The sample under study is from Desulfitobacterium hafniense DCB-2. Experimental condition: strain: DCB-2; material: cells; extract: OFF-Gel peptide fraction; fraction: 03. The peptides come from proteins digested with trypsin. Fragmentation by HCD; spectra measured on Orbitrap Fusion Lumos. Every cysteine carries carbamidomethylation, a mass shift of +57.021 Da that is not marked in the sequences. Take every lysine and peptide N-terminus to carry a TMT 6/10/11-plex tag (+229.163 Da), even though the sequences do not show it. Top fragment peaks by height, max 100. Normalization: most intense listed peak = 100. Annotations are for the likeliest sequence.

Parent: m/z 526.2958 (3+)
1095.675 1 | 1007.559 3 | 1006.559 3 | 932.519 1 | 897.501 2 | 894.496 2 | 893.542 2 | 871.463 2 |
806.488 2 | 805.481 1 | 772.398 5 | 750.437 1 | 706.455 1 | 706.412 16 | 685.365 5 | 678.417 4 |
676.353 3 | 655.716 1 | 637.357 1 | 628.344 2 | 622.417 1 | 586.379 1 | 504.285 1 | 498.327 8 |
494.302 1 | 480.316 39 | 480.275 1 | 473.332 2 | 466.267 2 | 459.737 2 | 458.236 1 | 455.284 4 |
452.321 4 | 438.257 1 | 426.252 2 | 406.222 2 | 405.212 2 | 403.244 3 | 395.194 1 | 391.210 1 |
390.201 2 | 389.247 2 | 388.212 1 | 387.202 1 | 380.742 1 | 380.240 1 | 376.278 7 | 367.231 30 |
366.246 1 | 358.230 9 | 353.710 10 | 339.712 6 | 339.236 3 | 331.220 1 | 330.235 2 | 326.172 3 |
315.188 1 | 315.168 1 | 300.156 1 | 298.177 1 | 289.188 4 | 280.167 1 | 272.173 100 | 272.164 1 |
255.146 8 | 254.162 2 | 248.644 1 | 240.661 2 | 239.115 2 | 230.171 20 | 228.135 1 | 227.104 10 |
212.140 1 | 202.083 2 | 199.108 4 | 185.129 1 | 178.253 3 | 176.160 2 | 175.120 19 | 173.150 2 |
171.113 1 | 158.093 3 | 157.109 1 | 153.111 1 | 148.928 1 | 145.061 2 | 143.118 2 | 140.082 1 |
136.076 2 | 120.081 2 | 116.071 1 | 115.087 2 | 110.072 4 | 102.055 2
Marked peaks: 175.120 -> y1 +R, 272.173 -> y2 +P, 387.202 -> y3 +D, 458.236 -> y4 +A, 628.344 -> y6 +GL, 685.365 -> y7 +G, 772.398 -> y8 +S, 871.463 -> y9 +V, 367.231 -> b1 +H, 480.316 -> b2 +L, 240.661 -> b2²⁺, 289.188 -> b3²⁺ +P, 706.412 -> b4 +E, 353.710 -> b4²⁺, 805.481 -> b5 +V, 403.244 -> b5²⁺, 1006.559 -> b8 +SGG, 157.109 -> y1-H2O, 158.093 -> y1-NH3, 254.162 -> y2-H2O, 255.146 -> y2-NH3, 466.267 -> b7-H2O²⁺, 339.236 -> a1, 452.321 -> a2, 678.417 -> a4, 143.118 -> GL-CO internal, 145.061 -> SG internal, 171.113 -> GL internal, 185.129 -> LA internal, 199.108 -> PE-CO internal, 202.083 -> SGG internal, 227.104 -> PE internal, 228.135 -> GGL internal, 300.156 -> LAD internal, 315.168 -> SGGL internal, 326.172 -> PEV internal, 102.055 -> imm E, 110.072 -> imm H, 230.171 -> whole tag, 1007.559 -> b8 M+1
Peptide call: HLPEVSGGLADPR
Estimated confidence: near certain
Alternative assignments: none
Modified residues: only the fixed ones; Elemental formula: C66[13C]4H114N19[15N]O21; Theoretical neutral mass: 1575.8572 Da; Error: +5.3 ppm; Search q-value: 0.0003; From protein: Polyamine aminopropyltransferase (speE, B8FZR1); Residues: 131-143; Protein's organism: Desulfitobacterium hafniense; Precursor neutral mass: 1575.866 Da; Order not fixed by the main ion series: none